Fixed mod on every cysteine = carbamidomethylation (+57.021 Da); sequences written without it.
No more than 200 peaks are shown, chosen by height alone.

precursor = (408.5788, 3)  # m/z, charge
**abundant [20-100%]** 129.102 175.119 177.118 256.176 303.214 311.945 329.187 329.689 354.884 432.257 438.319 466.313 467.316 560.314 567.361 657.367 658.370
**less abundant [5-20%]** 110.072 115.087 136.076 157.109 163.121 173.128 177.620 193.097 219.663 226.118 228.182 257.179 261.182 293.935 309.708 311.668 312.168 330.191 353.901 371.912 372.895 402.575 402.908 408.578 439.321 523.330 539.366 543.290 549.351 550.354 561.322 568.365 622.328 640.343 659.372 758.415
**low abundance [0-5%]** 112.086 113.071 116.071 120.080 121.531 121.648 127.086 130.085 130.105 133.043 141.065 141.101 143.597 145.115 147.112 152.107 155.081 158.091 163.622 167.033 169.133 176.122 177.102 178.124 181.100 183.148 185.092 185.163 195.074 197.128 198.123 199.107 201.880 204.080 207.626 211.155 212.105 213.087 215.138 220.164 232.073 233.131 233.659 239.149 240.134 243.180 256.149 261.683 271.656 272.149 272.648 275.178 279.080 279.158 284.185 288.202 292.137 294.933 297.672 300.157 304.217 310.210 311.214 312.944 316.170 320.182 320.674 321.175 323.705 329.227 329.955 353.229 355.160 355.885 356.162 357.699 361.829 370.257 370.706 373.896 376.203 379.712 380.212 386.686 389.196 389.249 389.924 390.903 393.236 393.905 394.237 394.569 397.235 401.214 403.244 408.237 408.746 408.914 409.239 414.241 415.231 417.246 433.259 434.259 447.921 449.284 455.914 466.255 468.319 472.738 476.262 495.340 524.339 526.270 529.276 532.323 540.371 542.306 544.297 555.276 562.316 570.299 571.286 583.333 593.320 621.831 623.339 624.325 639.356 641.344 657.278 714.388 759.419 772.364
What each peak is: 175.12 = y1+ | 303.21 = y2+ | 432.26 = y3+ | 560.31 = y4+ | 657.37 = y5+ | 329.19 = y5++ | 758.42 = y6+ | 379.71 = y6++ | 256.18 = b2+ | 353.23 = b3+ | 177.12 = b3++ | 466.31 = b4+ | 233.66 = b4++ | 567.36 = b5+ | 284.19 = b5++ | 157.11 = y1-H2O+ | 158.09 = y1-NH3+ | 143.60 = y2-NH3++ | 414.24 = y3-H2O+ | 415.23 = y3-NH3+ | 207.63 = y3-H2O++ | 542.31 = y4-H2O+ | 543.29 = y4-NH3+ | 271.66 = y4-H2O++ | 272.15 = y4-NH3++ | 639.36 = y5-H2O+ | 640.34 = y5-NH3+ | 320.18 = y5-H2O++ | 320.67 = y5-NH3++ | 370.71 = y6-H2O++ | 476.26 = y8-NH3++ | 239.15 = b2-NH3+ | 120.08 = b2-NH3++ | 449.28 = b4-NH3+ | 549.35 = b5-H2O+ | 275.18 = b5-H2O++ | 323.71 = b6-H2O++ | 228.18 = a2+ | 438.32 = a4+ | 539.37 = a5+ | 402.58 = precursor-H2O+++ | 408.58 = precursor+++ | 169.13 = internal-VP-CO | 197.13 = internal-VP | 198.12 = internal-PQ-CO | 199.11 = internal-TP | 215.14 = internal-LT | 226.12 = internal-PQ | 310.21 = internal-VPL | 355.16 = internal-PQE | 112.09 = Imm-R-NH3 | 176.12 = y1+ M+1 | 177.62 = b3++ M+1 | 178.12 = b3++ M+2 | 257.18 = b2+ M+1 | 272.65 = y4-NH3++ M+1 | 304.22 = y2+ M+1 | 311.21 = internal-VPL M+1 | 321.18 = y5-NH3++ M+1 | 329.69 = y5++ M+1 | 330.19 = y5++ M+2 | 356.16 = internal-PQE M+1 | 380.21 = y6++ M+1 | 402.91 = precursor-H2O+++ M+1 | 403.24 = precursor-H2O+++ M+2 | 408.91 = precursor+++ M+1 | 433.26 = y3+ M+1 | 434.26 = y3+ M+2 | 439.32 = a4+ M+1 | 467.32 = b4+ M+1 | 468.32 = b4+ M+2 | 540.37 = a5+ M+1 | 544.30 = y4-NH3+ M+1 | 550.35 = b5-H2O+ M+1 | 561.32 = y4+ M+1 | 568.37 = b5+ M+1 | 641.34 = y5-NH3+ M+1 | 658.37 = y5+ M+1 | 659.37 = y5+ M+2 | 759.42 = y6+ M+1
Putative IDs:
1. RVPLTPQEKR 0.99
Theoretical neutral mass: 1222.7146 Da; Matched intensity: 68%; Protein match: N-acetylgalactosaminyltransferase 7 (GALNT7, Q86SF2); Taxon: Homo sapiens

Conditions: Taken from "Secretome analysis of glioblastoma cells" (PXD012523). Source species: Homo sapiens. The sample: strain: LN308 glioblastoma cell line; material: conditioned medium (secretome); medium: serum-free DMEM; extract: ethanol-precipitated proteins, tryptic digest. Digestion: trypsin. The peptide ions were fragmented by HCD; the mass spectrometer was Q Exactive.